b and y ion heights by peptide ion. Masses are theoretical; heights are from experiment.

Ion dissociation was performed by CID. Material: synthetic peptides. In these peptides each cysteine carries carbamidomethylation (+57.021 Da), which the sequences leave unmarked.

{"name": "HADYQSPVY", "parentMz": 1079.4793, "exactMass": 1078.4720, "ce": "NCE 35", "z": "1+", "mz": [324.1302, 378.2024, 465.2344, 487.1936, 593.2930, 615.2521, 702.2842, 756.3563, 799.3369, 871.3832, 898.4053, 942.4203], "intensity": [5, 10, 8, 14, 2, 50, 100, 6, 6, 3, 94, 2], "assignment": ["b3", "y3", "y4", "b4", "y5", "b5", "b6", "y6", "b7", "y7", "b8", "y8"]}

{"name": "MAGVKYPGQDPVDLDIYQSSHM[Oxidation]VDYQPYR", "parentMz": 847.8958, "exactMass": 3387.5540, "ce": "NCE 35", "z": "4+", "mz": [359.1747, 435.2350, 437.8644, 466.7366, 466.8751, 487.2697, 509.5613, 524.2501, 563.2936, 563.9157, 572.7764, 612.7770, 622.3106, 650.3331, 656.2930, 677.6474, 679.8241, 699.8090, 726.3569, 736.3661, 747.3858, 749.0125, 763.8383, 768.0318, 781.3635, 793.8796, 804.4073, 817.0436, 819.7057, 841.3839, 888.4088, 901.9120, 913.7500, 931.9533, 932.4658, 940.4523, 942.7632, 959.4254, 968.1045, 985.4493, 995.9826, 1010.8028, 1015.9675, 1017.8003, 1039.4987, 1043.8256, 1047.4928, 1062.8328, 1072.1547, 1073.4810, 1086.5118, 1087.4877, 1123.0151, 1144.5455, 1151.5441, 1171.5415, 1224.5466, 1225.0618, 1229.0551, 1274.5959, 1332.1095, 1370.1215, 1451.6531], "intensity": [4, 6, 1, 1, 1, 2, 2, 8, 3, 1, 4, 3, 5, 8, 4, 2, 9, 4, 10, 7, 3, 2, 6, 2, 100, 6, 7, 7, 10, 4, 5, 13, 6, 2, 13, 3, 3, 31, 8, 5, 2, 33, 19, 2, 3, 3, 25, 87, 6, 40, 46, 12, 10, 2, 2, 38, 2, 1, 13, 3, 4, 4, 2], "assignment": ["b4", "y3", "y10^3+", "b9^2+", "y11^3+", "b5", "y12^3+", "b10^2+", "y4", "y13^3+", "b11^2+", "y9^2+", "b12^2+", "b6", "y10^2+", "y16^3+", "b13^2+", "y11^2+", "y5", "b14^2+", "b7", "y18^3+", "y12^2+", "b21^3+", "y19^3+", "b15^2+", "b8", "b22^3+", "y20^3+", "y6", "b24^3+", "y14^2+", "y23^3+", "b17^2+", "b9", "y7", "b25^3+", "y15^2+", "y24^3+", "b26^3+", "b18^2+", "y25^3+", "y16^2+", "b27^3+", "b19^2+", "y26^3+", "b10", "y27^3+", "b28^3+", "y17^2+", "y28^3+", "y8", "y18^2+", "b11", "b21^2+", "y19^2+", "y9", "b22^2+", "y20^2+", "b23^2+", "b24^2+", "y23^2+", "y24^2+"]}

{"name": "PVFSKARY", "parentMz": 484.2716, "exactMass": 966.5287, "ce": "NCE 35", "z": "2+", "mz": [182.0812, 197.1284, 269.1608, 338.1823, 344.1969, 386.2110, 393.7347, 409.2194, 431.2289, 435.7452, 537.3143, 559.3239, 624.3464, 630.3610, 771.4148, 786.4621, 870.4832], "intensity": [13, 29, 1, 4, 11, 56, 37, 22, 6, 26, 15, 6, 38, 1, 100, 7, 6], "assignment": ["y1", "b2", "y4^2+", "y2", "b3", "y6^2+", "b7^2+", "y3", "b4", "y7^2+", "y4", "b5", "y5", "b6", "y6", "b7", "y7"]}

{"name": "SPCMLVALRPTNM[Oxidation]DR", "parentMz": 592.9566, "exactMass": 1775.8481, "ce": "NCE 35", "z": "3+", "mz": [175.1190, 185.0921, 326.6396, 345.1227, 375.1660, 453.2165, 476.1632, 509.7585, 514.7726, 545.2771, 551.2242, 563.2990, 651.3533, 652.2719, 670.8443, 688.3157, 716.8736, 744.3620, 749.3246, 759.3528, 796.8889, 801.8755, 845.4153, 872.4368, 1028.5380], "intensity": [3, 3, 2, 7, 2, 12, 10, 21, 28, 48, 3, 42, 98, 10, 2, 8, 80, 1, 20, 7, 100, 3, 4, 3, 1], "assignment": ["y1", "b2", "y5^2+", "b3", "y6^2+", "y7^2+", "b4", "y8^2+", "b9^2+", "y9^2+", "y4", "b10^2+", "y11^2+", "y5", "b12^2+", "b6", "y12^2+", "b13^2+", "y6", "b7", "y13^2+", "b14^2+", "y14^2+", "b8", "b9"]}

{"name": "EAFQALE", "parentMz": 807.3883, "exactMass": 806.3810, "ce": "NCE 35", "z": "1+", "mz": [348.1554, 460.2402, 476.2140, 547.2511, 607.3086, 660.3351], "intensity": [2, 8, 7, 32, 10, 100], "assignment": ["b3", "y4", "b4", "b5", "y5", "b6"]}

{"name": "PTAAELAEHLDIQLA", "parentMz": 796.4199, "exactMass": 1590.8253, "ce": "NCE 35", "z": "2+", "mz": [331.1976, 444.2816, 470.2245, 574.7828, 583.3086, 631.3248, 654.3457, 672.3926, 695.3541, 697.3698, 751.8961, 783.3883, 809.4516, 920.4472, 938.4942, 1009.5313, 1033.5312, 1122.6154, 1148.5582, 1261.6423, 1389.7009], "intensity": [5, 2, 3, 8, 3, 13, 3, 2, 100, 4, 34, 2, 2, 4, 2, 2, 5, 1, 12, 31, 5], "assignment": ["y3", "y4", "b5", "b11^2+", "b6", "b12^2+", "b7", "y6", "b13^2+", "y13^2+", "b14^2+", "b8", "y7", "b9", "y8", "y9", "b10", "y10", "b11", "b12", "b13"]}

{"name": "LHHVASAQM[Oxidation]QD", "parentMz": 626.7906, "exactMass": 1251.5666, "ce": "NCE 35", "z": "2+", "mz": [251.1503, 262.1034, 388.2092, 409.1388, 487.2776, 496.2426, 501.7191, 537.1973, 558.3147, 560.2719, 570.2485, 608.2344, 645.3467, 695.2665, 716.3839, 766.3036, 844.4424, 991.4778, 1002.4309], "intensity": [4, 3, 6, 18, 13, 18, 3, 14, 33, 74, 7, 100, 1, 17, 14, 7, 26, 12, 12], "assignment": ["b2", "y2", "b3", "y3", "b4", "b9^2+", "y9^2+", "y4", "b5", "b10^2+", "y10^2+", "y5", "b6", "y6", "b7", "y7", "b8", "b9", "y9"]}

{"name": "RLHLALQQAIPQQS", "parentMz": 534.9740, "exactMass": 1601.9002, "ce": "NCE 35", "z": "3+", "mz": [234.1084, 416.7612, 459.2198, 480.7905, 516.3091, 572.8511, 621.3775, 685.4068, 704.4566, 749.4361], "intensity": [3, 6, 36, 8, 42, 100, 2, 35, 2, 12], "assignment": ["y2", "b7^2+", "y4", "b8^2+", "b9^2+", "b10^2+", "b11^2+", "b12^2+", "b6", "b13^2+"]}

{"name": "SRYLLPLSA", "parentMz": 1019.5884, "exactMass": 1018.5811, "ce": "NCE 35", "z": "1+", "mz": [387.2238, 407.2037, 500.3079, 520.2878, 633.3719, 730.4246, 843.5087, 930.5407, 932.5564], "intensity": [68, 17, 11, 26, 100, 8, 29, 64, 5], "assignment": ["y4", "b3", "y5", "b4", "b5", "b6", "b7", "b8", "y8"]}

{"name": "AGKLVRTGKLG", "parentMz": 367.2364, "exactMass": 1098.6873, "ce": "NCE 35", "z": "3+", "mz": [129.0659, 185.6261, 189.1234, 257.1608, 313.2108, 316.1979, 317.2183, 370.2449, 374.2398, 392.2454, 422.2742, 456.2929, 469.3133, 475.2875, 486.3217, 512.8349, 514.8324, 631.3886, 730.4570, 783.4835, 843.5411], "intensity": [24, 10, 13, 5, 9, 5, 2, 5, 1, 9, 89, 64, 4, 5, 38, 11, 100, 2, 3, 2, 3], "assignment": ["b2", "b4^2+", "y2", "b3", "b6^2+", "y6^2+", "y3", "b4", "y4", "b8^2+", "y8^2+", "b9^2+", "b5", "y5", "y9^2+", "b10^2+", "y10^2+", "y6", "y7", "b8", "y8"]}

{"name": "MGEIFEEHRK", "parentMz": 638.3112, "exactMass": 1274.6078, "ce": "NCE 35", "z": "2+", "mz": [189.0692, 303.2139, 318.1118, 349.6826, 423.2169, 431.1959, 440.2728, 479.7589, 487.2078, 544.2802, 565.2584, 569.3154, 572.7909, 578.2643, 698.3580, 707.3069, 836.3495, 845.4265, 958.5105, 973.4084, 1087.5531, 1129.5095, 1144.5746], "intensity": [5, 10, 45, 1, 9, 12, 41, 44, 2, 22, 42, 35, 20, 6, 45, 6, 9, 100, 19, 15, 3, 14, 4], "assignment": ["b2", "y2", "b3", "y5^2+", "y6^2+", "b4", "y3", "y7^2+", "b8^2+", "y8^2+", "b9^2+", "y4", "y9^2+", "b5", "y5", "b6", "b7", "y6", "y7", "b8", "y8", "b9", "y9"]}

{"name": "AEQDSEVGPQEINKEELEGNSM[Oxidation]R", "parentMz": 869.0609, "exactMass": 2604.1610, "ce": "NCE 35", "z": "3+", "mz": [329.1456, 409.1864, 444.1725, 523.2293, 531.2045, 580.2508, 604.7824, 660.2471, 661.8039, 709.2933, 718.3459, 759.3156, 782.8672, 816.3370, 822.3774, 827.8814, 846.8965, 892.4026, 895.4229, 913.3898, 923.9336, 948.9447, 951.4200, 973.4678, 1013.4660, 1037.9891, 1041.4484, 1041.9767, 1080.4626, 1081.5051, 1098.9982, 1139.0186, 1142.5142, 1170.4910, 1203.0479, 1216.0319, 1267.5692, 1283.5750, 1397.6179], "intensity": [2, 1, 2, 2, 2, 14, 4, 5, 7, 12, 6, 14, 5, 5, 11, 6, 1, 9, 21, 1, 100, 9, 5, 41, 16, 13, 3, 2, 3, 21, 2, 24, 1, 2, 10, 1, 2, 2, 1], "assignment": ["b3", "y3", "b4", "y4", "b5", "y5", "y10^2+", "b6", "y11^2+", "y6", "y12^2+", "b7", "y13^2+", "b8", "y7", "b15^2+", "y14^2+", "b16^2+", "y15^2+", "b9", "y16^2+", "b17^2+", "y8", "y17^2+", "b18^2+", "y18^2+", "b10", "b19^2+", "y9", "y19^2+", "b20^2+", "y20^2+", "b21^2+", "b11", "y21^2+", "b22^2+", "y22^2+", "b12", "b13"]}

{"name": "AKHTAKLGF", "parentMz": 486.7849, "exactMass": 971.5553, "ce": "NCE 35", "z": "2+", "mz": [166.0863, 200.1394, 223.1077, 232.6470, 318.6894, 336.1918, 337.1983, 375.7347, 387.2189, 404.2454, 438.2459, 451.2664, 464.2867, 509.2831, 535.3239, 636.3715, 637.3780, 750.4621, 773.4304, 807.4835], "intensity": [5, 29, 4, 2, 12, 2, 4, 7, 100, 16, 6, 8, 9, 3, 10, 29, 15, 4, 55, 5], "assignment": ["y1", "b2", "y2", "y4^2+", "y6^2+", "y3", "b3", "b7^2+", "y7^2+", "b8^2+", "b4", "y8^2+", "y4", "b5", "y5", "y6", "b6", "b7", "y7", "b8"]}

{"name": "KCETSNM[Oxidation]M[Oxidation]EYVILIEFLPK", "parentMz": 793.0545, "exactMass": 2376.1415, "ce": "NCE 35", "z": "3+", "mz": [244.1656, 357.2496, 418.1755, 430.2680, 434.1704, 486.8101, 504.3181, 507.6881, 519.2231, 536.3442, 572.2094, 606.2552, 617.8759, 633.3607, 653.7410, 682.3972, 703.2753, 720.2981, 746.4447, 755.9149, 759.8173, 816.3593, 829.4326, 859.5287, 867.3335, 872.9014, 886.4541, 929.9701, 937.4227, 972.6129, 980.4940, 1010.9568, 1014.3689, 1045.0153, 1067.4989, 1071.6813, 1116.0253, 1125.0305, 1143.4115, 1234.7446, 1306.4749, 1405.5432, 1518.6273], "intensity": [13, 12, 4, 2, 1, 5, 22, 2, 5, 2, 4, 3, 8, 34, 15, 3, 42, 6, 66, 8, 51, 40, 4, 44, 3, 34, 3, 6, 41, 41, 6, 63, 3, 3, 100, 16, 5, 4, 4, 5, 3, 4, 2], "assignment": ["y2", "y3", "b3", "y7^2+", "b7^2+", "y8^2+", "y4", "b8^2+", "b4", "y9^2+", "b9^2+", "b5", "y10^2+", "y5", "b10^2+", "y11^2+", "b11^2+", "b6", "y6", "y12^2+", "b12^2+", "b13^2+", "y13^2+", "y7", "b7", "b14^2+", "y14^2+", "y15^2+", "b15^2+", "y8", "y16^2+", "b16^2+", "b8", "y17^2+", "b17^2+", "y9", "b18^2+", "y18^2+", "b9", "y10", "b10", "b11", "b12"]}